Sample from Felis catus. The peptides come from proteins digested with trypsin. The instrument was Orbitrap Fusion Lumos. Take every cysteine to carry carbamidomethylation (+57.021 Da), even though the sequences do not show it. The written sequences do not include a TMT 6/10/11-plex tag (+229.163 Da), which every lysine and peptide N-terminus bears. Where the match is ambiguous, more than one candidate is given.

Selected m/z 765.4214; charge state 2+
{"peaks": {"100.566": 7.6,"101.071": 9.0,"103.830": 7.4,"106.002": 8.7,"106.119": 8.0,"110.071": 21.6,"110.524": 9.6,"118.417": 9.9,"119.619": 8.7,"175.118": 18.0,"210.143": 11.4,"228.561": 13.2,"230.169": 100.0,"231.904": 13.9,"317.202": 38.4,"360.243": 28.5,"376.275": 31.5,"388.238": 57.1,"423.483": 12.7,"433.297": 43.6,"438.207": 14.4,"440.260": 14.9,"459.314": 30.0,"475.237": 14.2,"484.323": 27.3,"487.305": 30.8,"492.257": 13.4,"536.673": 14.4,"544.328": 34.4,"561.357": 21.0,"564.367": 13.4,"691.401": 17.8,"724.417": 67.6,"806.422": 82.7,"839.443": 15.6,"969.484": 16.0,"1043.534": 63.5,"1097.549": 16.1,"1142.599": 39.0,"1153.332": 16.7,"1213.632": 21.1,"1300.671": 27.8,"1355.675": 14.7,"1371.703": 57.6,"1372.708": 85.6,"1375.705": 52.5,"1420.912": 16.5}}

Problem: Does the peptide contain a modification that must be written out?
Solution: Negative.

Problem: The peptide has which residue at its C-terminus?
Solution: K, that is, lysine.

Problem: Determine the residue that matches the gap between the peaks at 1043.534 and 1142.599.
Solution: Gap of 99.065 observed, consistent with residue mass 99.068 for valine (V).

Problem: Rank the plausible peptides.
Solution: SAVGFDYQGK
Posterior probability: 99%

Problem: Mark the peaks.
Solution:
- 101.071: imm(Q)
- 230.169: intact tag
- 317.202: b1
- 360.243: a2
- 376.275: y1
- 388.238: b2
- 433.297: y2
- 459.314: a3
- 487.305: b3
- 544.328: b4
- 561.357: y3
- 691.401: b5
- 724.417: y4
- 806.422: b6
- 839.443: y5
- 969.484: b7
- 1043.534: y7
- 1097.549: b8
- 1142.599: y8
- 1213.632: y9

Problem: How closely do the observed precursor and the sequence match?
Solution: Against the calculated m/z of 765.4218, the error is -0.6 ppm.